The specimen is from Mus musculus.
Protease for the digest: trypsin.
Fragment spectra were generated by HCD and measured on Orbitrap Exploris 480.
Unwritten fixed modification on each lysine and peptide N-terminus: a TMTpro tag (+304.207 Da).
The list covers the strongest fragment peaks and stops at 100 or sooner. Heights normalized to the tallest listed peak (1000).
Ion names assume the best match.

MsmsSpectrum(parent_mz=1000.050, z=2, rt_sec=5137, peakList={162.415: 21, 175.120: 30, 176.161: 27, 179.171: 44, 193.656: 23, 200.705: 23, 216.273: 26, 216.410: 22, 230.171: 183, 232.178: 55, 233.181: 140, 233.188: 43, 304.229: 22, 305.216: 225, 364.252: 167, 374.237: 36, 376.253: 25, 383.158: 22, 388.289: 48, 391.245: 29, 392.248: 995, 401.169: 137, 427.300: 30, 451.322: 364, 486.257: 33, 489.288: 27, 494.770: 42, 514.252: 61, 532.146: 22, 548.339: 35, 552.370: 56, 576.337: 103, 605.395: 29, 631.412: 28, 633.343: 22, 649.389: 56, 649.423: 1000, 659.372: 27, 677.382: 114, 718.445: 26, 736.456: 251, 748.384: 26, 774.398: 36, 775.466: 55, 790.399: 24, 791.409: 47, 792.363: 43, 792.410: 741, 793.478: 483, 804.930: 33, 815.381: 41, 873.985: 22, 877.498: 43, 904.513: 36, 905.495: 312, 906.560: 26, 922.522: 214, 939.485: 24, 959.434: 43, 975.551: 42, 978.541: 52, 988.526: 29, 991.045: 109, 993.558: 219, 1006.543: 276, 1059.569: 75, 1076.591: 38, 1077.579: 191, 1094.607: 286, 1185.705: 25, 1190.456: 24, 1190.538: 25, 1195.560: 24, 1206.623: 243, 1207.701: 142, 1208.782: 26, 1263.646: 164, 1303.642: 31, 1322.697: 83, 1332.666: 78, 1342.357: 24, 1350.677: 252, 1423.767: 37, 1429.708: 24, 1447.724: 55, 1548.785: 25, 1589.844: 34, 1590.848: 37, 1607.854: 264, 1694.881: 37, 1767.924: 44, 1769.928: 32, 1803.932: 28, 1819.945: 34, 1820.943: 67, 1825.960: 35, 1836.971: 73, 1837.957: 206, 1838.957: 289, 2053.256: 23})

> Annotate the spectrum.
305.216 tag ion; 364.252 a1; 392.248 b1; 401.169 int PSTD; 451.322 y1; 514.252 int PSTDI; 548.339 a3; 552.370 y2; 576.337 b3; 631.412 y3-H2O; 649.389 a4; 649.423 y3; 659.372 b4-H2O; 677.382 b4; 718.445 y4-H2O; 736.456 y4; 774.398 b5-H2O; 775.466 y5-H2O; 792.410 b5; 793.478 y5; 877.498 a6; 904.513 y6-H2O; 905.495 b6; 922.522 y6; 975.551 y7-H2O; 978.541 a7; 988.526 b7-H2O; 991.045 precursor-H2O++; 993.558 y7; 1006.543 b7; 1059.569 b8-H2O; 1076.591 y8-H2O; 1077.579 b8; 1094.607 y8; 1206.623 b9; 1207.701 y9; 1263.646 b10; 1332.666 b11-H2O; 1350.677 b11; 1423.767 y11; 1429.708 b12-H2O; 1447.724 b12; 1548.785 b13; 1589.844 y13-H2O; 1590.848 y13-H2O M+1; 1607.854 y13

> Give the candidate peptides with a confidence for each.
1. SPSTDITAEGSPTK 0.99

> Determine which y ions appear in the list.
y1, y2, y3, y4, y5, y6, y7, y8, y9, y11 and y13.

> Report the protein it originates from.
Potassium voltage-gated channel subfamily KQT member 5 (Kcnq5, Q9JK45), residues 448 to 461.